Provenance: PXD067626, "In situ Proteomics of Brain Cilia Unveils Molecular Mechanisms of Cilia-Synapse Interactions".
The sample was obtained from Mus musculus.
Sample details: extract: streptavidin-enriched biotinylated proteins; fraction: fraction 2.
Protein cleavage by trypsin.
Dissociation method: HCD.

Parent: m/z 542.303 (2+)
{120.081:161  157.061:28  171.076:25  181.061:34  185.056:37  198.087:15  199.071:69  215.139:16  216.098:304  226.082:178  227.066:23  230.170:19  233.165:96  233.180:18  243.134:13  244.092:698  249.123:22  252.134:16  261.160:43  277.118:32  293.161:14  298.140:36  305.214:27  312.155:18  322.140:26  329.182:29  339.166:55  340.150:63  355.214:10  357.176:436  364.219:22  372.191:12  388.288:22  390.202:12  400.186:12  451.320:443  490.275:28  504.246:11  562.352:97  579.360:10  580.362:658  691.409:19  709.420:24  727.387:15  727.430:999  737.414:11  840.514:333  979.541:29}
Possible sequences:
1) AGDLFEK(+304.21) | 95%
Theoretical neutral mass: 1082.5933 Da
Matched intensity: 88%
Bonds covered: 4 of 6
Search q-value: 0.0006
Species: Mus musculus
Neutral mass: 1082.591 Da
Stretches of unproven order: A1-D3
Peak identities: 451.320 is y1, 580.362 is y2, 727.430 is y3, 840.514 is y4, 244.092 is b3, 357.176 is b4, 504.246 is b5, 562.352 is y2-18, 709.420 is y3-18, 226.082 is b3-18, 339.166 is b4-18, 216.098 is a3, 329.182 is a4, 233.165 is internal LF-28, 249.123 is internal FE-28, 261.160 is internal LF, 277.118 is internal FE, 372.191 is internal LFE-18, 390.202 is internal LFE, 120.081 is imm(F), 305.214 is cleaved tag